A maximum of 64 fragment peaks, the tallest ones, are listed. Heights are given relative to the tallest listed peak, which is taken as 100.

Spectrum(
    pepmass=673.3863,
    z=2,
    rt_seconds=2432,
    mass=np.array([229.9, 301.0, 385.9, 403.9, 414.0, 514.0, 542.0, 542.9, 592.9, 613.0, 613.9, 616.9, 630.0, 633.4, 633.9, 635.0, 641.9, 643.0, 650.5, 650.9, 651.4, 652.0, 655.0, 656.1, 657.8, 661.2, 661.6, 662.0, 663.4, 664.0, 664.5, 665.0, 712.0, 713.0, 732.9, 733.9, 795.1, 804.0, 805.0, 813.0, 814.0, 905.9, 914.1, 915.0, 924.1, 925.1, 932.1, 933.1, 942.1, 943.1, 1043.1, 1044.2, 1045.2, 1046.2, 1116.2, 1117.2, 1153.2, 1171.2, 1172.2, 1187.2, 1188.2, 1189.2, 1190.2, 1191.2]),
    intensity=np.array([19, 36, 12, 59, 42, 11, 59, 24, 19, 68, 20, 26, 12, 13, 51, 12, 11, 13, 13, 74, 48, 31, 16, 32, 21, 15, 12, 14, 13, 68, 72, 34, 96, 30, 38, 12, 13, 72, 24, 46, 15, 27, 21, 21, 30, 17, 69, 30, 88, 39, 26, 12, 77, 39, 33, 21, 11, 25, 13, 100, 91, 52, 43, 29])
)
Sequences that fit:
* (tmt)-ALQAVTETQR (99%)
PTMs: a TMT 6/10/11-plex tag on the N-terminus; Formula: C54[13C]4H101N16[15N]O19; Precursor mass error: +1.2 ppm; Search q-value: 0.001; Protein: EMILIN-3 (EMILIN3, Q9NT22); Taxon: Homo sapiens; Residues the ladder does not order: none
Peaks accounted for:
- 301.0: b1
- 385.9: a2
- 403.9: y3
- 414.0: b2
- 514.0: a3
- 542.0: b3
- 542.9: b3 M+1
- 613.0: b4
- 613.9: b4 M+1
- 616.9: y5-NH3
- 633.9: y5
- 635.0: y5 M+1
- 664.0: precursor-H2O²⁺
- 712.0: b5
- 713.0: b5 M+1
- 732.9: y6
- 733.9: y6 M+1
- 795.1: b6-H2O
- 804.0: y7
- 805.0: y7 M+1
- 813.0: b6
- 814.0: b6 M+1
- 914.1: y8-H2O
- 932.1: y8
- 933.1: y8 M+1
- 942.1: b7
- 943.1: b7 M+1
- 1043.1: b8
- 1044.2: b8 M+1
- 1045.2: y9
- 1046.2: y9 M+1
- 1153.2: b9-H2O
- 1171.2: b9
- 1172.2: b9 M+1

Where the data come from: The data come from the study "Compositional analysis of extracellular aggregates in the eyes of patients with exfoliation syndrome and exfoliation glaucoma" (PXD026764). In terms of species, the sample is from Homo sapiens. Capsules decellularized, lysed in SDS, S-trap trypsin digestion, TMT 11-plex labeling, pH 9 reversed-phase step elution by ACN percentage, then low-pH C18 nanoLC on Orbitrap Fusion with MS3 reporter detection. Experimental condition: material: lens capsule; fraction: 21% acetonitrile elution step. The proteins underwent trypsin digestion. Tandem mass spectra were obtained on Orbitrap Fusion by means of CID fragmentation. The fragment scans are low resolution (about ±0.5 m/z).